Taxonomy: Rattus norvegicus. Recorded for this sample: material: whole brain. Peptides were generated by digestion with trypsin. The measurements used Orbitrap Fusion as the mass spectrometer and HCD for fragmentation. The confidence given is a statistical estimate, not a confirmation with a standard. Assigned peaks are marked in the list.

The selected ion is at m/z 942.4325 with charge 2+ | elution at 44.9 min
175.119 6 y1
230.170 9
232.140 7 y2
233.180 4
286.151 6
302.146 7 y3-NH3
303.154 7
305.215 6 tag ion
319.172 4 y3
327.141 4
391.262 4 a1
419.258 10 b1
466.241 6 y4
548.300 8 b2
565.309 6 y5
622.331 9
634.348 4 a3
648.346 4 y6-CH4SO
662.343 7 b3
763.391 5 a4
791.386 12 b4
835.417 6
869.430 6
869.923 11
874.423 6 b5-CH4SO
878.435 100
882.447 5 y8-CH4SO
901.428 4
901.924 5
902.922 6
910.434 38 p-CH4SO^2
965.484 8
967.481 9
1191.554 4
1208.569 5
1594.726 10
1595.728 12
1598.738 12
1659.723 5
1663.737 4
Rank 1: (tmtpro)-NENEM(ox)FSM(ox)VFSGR
Confidence: confident, 99%
PTMs: a TMTpro tag on the N-terminus, oxidation on M5 and oxidation on M8; Matched intensity: 37%; Source protein: V-type proton ATPase 116 kDa subunit a 1 (Atp6v0a1, P25286); Location: 435-447; Measured neutral mass: 1882.850 Da